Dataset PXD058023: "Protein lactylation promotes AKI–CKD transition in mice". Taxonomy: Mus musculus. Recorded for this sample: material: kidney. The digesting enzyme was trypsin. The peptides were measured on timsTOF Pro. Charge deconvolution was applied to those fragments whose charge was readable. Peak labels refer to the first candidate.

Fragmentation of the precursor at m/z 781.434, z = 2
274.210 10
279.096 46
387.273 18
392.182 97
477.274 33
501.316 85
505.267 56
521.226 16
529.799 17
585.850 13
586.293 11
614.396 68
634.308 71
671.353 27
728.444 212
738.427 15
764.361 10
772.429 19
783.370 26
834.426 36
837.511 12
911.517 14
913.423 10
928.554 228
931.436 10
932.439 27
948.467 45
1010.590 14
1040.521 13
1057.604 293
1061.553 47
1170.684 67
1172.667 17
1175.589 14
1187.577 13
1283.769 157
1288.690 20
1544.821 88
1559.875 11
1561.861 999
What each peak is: b(2) = 279.096, y(3) = 387.273, b(3) = 392.182, a(4) = 477.274, y(4) = 501.316, b(4) = 505.267, y(9)++ = 585.850, y(5) = 614.396, b(5) = 634.308, y(6) = 728.444, precursor-H2O++ = 772.429, b(6) = 834.426, y(7)-NH3 = 911.517, y(7) = 928.554, b(7)-NH3 = 931.436, b(7) = 948.467, y(8) = 1057.604, b(8) = 1061.553, y(9) = 1170.684, b(9) = 1175.589, y(10) = 1283.769, b(10) = 1288.690, precursor = 1561.861
Proposed sequence: YDLLEK(lac)NINIVR
Confidence: likely